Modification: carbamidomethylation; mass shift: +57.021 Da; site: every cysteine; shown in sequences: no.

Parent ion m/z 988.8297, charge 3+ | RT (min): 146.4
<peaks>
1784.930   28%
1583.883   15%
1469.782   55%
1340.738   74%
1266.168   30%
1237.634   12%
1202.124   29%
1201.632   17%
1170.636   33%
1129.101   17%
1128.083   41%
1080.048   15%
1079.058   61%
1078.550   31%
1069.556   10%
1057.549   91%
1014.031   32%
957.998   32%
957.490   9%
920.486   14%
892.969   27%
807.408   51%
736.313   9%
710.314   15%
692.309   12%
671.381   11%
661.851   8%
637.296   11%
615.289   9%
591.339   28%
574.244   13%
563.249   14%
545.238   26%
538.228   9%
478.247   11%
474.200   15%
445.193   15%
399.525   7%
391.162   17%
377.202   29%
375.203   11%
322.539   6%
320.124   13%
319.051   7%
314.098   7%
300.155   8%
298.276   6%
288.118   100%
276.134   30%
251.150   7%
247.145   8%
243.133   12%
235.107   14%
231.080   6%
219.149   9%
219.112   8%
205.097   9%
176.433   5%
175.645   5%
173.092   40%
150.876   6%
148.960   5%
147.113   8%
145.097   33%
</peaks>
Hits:
1. TADFGAFVELESDIEGLIHISELTTEK (99%)
Modified residues: none
Mass error: +0.7 ppm
Cleavages seen: 18 of 26
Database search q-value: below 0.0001
Precursor neutral mass: 2963.467 Da
Order not fixed by the main ion series: T1-A2, F4-A6, S12-I14, G16-L17, S21-E22, T25-E26
What each peak is: a2 at 145.097; y1 at 147.113; b2 at 173.092; FG internal at 205.097; AF internal at 219.112; FV-CO internal at 219.149; EL internal at 243.133; FV internal at 247.145; IH internal at 251.150; FGA internal at 276.134; b3 at 288.118; IEG internal at 300.155; DFG internal at 320.124; GAFV internal at 375.203; y3 at 377.202; ADFG internal at 391.162; LESD internal at 445.193; b5-H2O at 474.200; y4 at 478.247; b6-H2O at 545.238; b6 at 563.249; y5 at 591.339; b7-H2O at 692.309; b7 at 710.314; y7 at 807.408; y16^2 at 892.969; y8 at 920.486; y17^2 at 957.490; y18^2 at 1014.031; y9 at 1057.549; y19-H2O^2 at 1069.556; y19^2 at 1078.550; y19^2 M+1 at 1079.058; y20^2 at 1128.083; y10 at 1170.636; y21^2 at 1201.632; y21^2 M+1 at 1202.124; y12 at 1340.738; y13 at 1469.782; y16 at 1784.930

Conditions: The sample: organism: Bdellovibrio bacteriovorus; material: cells; extract: whole cell extract; method: Q Exactive, HCD, 120 min gradient. The proteins were cleaved with trypsin. Tandem mass spectra were obtained by HCD.